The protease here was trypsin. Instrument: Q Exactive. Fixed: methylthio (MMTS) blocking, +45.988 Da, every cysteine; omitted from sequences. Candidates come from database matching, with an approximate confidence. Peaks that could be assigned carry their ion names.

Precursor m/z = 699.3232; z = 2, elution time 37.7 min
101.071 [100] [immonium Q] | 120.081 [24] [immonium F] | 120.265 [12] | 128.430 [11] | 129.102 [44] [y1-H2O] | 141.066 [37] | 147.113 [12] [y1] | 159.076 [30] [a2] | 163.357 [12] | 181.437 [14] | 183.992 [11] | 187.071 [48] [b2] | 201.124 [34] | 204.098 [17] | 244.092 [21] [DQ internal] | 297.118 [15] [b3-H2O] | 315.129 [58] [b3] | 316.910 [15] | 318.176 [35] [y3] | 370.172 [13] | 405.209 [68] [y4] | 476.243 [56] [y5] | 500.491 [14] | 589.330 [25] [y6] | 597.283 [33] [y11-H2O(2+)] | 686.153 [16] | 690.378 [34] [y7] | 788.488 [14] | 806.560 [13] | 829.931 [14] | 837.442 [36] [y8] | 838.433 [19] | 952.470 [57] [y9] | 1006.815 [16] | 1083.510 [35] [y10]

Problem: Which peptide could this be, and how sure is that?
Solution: ADQMDFTLASGNK (very high)

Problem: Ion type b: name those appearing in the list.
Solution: b2 and b3.